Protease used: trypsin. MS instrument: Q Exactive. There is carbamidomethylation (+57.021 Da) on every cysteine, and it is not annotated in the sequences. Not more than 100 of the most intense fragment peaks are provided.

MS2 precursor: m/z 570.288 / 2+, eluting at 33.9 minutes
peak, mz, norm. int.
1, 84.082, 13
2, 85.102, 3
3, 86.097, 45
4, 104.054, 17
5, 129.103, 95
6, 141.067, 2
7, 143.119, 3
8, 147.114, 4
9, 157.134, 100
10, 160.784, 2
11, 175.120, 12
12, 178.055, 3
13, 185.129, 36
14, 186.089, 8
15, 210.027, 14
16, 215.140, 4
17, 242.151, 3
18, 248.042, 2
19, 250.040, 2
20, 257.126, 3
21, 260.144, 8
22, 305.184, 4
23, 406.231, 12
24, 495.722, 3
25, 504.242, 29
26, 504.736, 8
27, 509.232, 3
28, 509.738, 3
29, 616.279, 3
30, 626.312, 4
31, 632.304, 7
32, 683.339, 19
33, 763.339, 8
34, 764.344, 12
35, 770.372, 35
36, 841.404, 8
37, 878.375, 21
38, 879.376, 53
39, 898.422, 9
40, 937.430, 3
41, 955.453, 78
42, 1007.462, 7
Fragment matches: 147.11 = y1 +K; 305.18 = y3 +SA; 406.23 = y4 +T; 626.31 = y6 +GY; 683.34 = y7 +G; 770.37 = y8 +S; 841.40 = y9 +A; 898.42 = y10 +G; 955.45 = y11 +G; 185.13 = b2 +AL; 242.15 = b3 +G; 129.10 = y1-18; 937.43 = y11-18; 157.13 = a2; 186.09 = int. GGA; 84.08 = immonium K-17; 86.10 = immonium L/I
Rank 1: ALGGASGGYTSAK
Confidence in the match: 99%
Chemical formula: C48H78N14O18
Theoretical neutral mass: 1138.5619 Da
Explained intensity: 67%
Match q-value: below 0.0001
Another precursor seems to contribute: MKDMQEAER (2+, m/z 569.25): 175.12 = y1; 260.14 = b2; 504.24 = y4; 632.30 = y5; 763.34 = y6; 878.38 = y7